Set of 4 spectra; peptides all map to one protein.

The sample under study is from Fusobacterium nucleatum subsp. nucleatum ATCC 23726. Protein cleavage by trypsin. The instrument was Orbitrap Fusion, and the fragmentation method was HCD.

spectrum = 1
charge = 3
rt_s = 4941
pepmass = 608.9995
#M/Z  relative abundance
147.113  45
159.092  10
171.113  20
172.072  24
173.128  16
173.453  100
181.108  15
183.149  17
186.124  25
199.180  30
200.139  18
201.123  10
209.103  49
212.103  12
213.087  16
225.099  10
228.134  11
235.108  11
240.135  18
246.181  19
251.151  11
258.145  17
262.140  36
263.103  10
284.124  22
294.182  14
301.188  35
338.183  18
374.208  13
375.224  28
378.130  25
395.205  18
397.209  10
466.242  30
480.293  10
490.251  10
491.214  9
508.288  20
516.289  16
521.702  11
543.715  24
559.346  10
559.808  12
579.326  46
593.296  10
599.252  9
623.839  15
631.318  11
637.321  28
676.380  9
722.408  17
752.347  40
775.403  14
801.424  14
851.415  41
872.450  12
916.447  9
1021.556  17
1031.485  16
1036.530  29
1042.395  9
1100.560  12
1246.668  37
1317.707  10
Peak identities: y1 = 147.113 | b2 = 171.113 | b3-H2O = 240.135 | b3 = 258.145 | y2 = 262.140 | internal SIH = 338.183 | y3 = 375.224 | internal DFD = 378.130 | internal GSIH = 395.205 | a5 = 480.293 | y4 = 490.251 | internal DFDL = 491.214 | b5 = 508.288 | b6 = 579.326 | y11++ = 623.839 | y5 = 637.321 | b7 = 676.380 | y6 = 752.347 | y7 = 851.415 | y9 = 1036.530 | y11 = 1246.668 | y12 = 1317.707
Peptide matches:
1. LGSIHAPIGKVDFDLDK	99%

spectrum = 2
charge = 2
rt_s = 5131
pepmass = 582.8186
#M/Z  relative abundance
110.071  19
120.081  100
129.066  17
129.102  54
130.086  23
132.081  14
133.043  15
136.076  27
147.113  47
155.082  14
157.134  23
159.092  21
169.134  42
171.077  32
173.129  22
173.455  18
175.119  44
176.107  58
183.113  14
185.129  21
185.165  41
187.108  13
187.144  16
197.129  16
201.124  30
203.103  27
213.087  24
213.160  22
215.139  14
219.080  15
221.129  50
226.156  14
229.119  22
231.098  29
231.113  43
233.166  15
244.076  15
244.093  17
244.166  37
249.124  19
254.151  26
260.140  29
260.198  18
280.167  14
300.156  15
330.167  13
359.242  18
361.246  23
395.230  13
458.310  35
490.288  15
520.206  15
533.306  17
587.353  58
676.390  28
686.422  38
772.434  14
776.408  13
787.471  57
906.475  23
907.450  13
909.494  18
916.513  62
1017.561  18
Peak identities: imm(F) = 120.081 | y1 = 175.119 | a2 = 221.129 | b2-H2O = 231.113 | b2 = 249.124 | internal EVA = 300.156 | internal ETV = 330.167 | y3 = 359.242 | y4 = 458.310 | y5 = 587.353 | y6 = 686.422 | y7 = 787.471 | y8 = 916.513 | y9 = 1017.561
Peptide matches:
1. FTETVEVALR	99%
Further peaks fit a co-eluting peptide: IVC[+57.0215]TIGPVTESVETLK, charge 3, m/z 582.65; its peaks: y1 = 147.113 | b2 = 213.160 | y2 = 260.198 | y3 = 361.246 | y4 = 490.288 | y6 = 676.390 | y8 = 906.475

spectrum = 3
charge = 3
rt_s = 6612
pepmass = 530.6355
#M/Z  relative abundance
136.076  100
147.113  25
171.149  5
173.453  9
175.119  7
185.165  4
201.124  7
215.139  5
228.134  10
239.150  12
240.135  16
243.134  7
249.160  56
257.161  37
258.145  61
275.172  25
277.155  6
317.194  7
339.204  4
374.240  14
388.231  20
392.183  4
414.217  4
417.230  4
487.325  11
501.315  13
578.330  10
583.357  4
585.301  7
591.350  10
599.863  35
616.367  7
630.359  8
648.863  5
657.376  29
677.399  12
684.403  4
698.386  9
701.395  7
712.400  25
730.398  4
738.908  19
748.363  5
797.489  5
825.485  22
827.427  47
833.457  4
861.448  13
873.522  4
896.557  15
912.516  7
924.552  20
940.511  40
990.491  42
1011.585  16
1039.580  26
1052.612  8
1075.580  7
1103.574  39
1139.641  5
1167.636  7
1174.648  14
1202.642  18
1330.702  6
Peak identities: imm(Y) = 136.076 | y1 = 147.113 | internal LE-CO = 215.139 | internal VQ = 228.134 | internal LE = 243.134 | a2 = 249.160 | y2-H2O = 257.161 | y2-NH3 = 258.145 | y2 = 275.172 | b2 = 277.155 | y3 = 374.240 | b3 = 392.183 | y4 = 487.325 | y10-NH3++ = 591.350 | y10++ = 599.863 | y5 = 616.367 | y11-NH3++ = 648.863 | y11++ = 657.376 | y12-NH3++ = 730.398 | y12++ = 738.908 | a7 = 833.457 | b7 = 861.448 | a9 = 1075.580 | b9 = 1103.574
Peptide matches:
1. LYDIREALELVQK	99%

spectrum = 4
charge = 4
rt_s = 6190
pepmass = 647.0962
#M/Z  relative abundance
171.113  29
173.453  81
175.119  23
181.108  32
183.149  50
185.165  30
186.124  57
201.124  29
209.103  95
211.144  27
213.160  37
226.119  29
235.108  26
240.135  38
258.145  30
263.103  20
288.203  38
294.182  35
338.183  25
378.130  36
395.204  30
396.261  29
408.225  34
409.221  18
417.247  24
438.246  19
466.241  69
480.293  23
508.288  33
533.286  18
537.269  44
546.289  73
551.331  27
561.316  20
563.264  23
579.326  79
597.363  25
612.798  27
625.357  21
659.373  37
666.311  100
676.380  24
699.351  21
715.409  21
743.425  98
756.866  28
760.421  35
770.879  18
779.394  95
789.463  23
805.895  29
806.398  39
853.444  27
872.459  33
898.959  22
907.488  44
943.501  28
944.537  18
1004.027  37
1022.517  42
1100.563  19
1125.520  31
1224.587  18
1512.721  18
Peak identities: b2 = 171.113 | b3-H2O = 240.135 | b3 = 258.145 | y2 = 294.182 | internal SIH = 338.183 | internal DFD = 378.130 | internal GSIH = 395.204 | internal PIGK = 396.261 | y3 = 408.225 | internal SIHA = 409.221 | a5 = 480.293 | b5 = 508.288 | y4 = 537.269 | a6 = 551.331 | b6-H2O = 561.316 | b6 = 579.326 | b13-H2O++ = 659.373 | y5 = 666.311 | b7 = 676.380 | y11++ = 699.351 | y12++ = 756.866 | y6 = 779.394 | b8 = 789.463 | y13++ = 806.398 | y15++ = 898.959 | y7 = 907.488 | y17++ = 1004.027 | y8 = 1022.517 | y12 = 1512.721
Peptide matches:
1. LGSIHAPIGKVDFDLDKIEENFK	99%

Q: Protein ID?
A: Large ribosomal subunit protein uL1 (rplA, Q8RHI3).

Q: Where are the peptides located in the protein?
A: LYDIREALELVQK (21-33), FTETVEVALR (39-48), LGSIHAPIGKVDFDLDK (169-185), LGSIHAPIGKVDFDLDKIEENFK (169-191).

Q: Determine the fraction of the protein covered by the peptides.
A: A total of 46 of 235 residues (20%).